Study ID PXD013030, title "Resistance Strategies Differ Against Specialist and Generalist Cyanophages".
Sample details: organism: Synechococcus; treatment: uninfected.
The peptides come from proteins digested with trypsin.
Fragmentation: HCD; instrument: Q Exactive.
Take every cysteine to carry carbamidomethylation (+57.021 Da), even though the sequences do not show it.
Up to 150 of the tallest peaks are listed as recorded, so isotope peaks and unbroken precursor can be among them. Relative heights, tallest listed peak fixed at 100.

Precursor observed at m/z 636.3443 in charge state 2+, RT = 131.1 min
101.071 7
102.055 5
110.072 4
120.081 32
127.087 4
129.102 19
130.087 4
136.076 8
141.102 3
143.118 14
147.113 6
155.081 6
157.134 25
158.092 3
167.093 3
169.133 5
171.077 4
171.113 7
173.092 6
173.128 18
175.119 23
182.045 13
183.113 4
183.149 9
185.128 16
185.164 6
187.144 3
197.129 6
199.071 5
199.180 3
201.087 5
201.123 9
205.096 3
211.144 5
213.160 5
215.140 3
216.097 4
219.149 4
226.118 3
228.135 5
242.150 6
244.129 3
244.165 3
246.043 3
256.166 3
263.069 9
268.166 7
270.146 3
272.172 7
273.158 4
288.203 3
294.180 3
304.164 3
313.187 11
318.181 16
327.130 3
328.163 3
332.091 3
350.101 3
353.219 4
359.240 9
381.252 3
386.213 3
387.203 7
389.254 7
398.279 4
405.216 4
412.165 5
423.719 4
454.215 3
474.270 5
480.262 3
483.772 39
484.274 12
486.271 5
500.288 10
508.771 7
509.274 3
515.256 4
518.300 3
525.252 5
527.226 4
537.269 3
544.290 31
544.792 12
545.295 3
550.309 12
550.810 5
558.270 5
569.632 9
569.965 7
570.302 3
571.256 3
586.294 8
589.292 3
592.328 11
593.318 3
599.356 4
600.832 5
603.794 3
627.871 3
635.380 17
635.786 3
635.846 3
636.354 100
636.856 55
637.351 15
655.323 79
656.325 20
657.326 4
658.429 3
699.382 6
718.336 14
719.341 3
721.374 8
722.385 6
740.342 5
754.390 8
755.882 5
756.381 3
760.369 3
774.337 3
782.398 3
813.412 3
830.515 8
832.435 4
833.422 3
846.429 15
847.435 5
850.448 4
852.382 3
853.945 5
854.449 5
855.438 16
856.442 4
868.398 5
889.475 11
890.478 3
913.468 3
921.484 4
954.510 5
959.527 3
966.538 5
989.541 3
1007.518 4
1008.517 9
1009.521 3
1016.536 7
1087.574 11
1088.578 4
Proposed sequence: IGFVTVPPGCPK
ID confidence: confident
Chemical formula: C59H94N14O15S
Error: -0.3 ppm
Explained intensity: 23%
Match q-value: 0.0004
Measured neutral mass: 1270.674 Da
Stretches of unproven order: I1-G2, P8-C10
Annotation: 120.08 Imm-F, 129.10 y1-H2O, 130.09 y1-NH3, 143.12 a2, 147.11 y1, 171.11 b2, 244.17 y2, 294.18 int. VPP, 304.16 int. GFV, 318.18 b3, 328.16 y6++, 405.22 int. GFVT, 412.17 int. PPGC, 500.29 b5-H2O, 518.30 b5, 558.27 y5, 599.36 b6-H2O, 655.32 y6, 656.33 y6 isotope, 657.33 y6 2nd isotope, 754.39 y7, 855.44 y8, 856.44 y8 isotope, 954.51 y9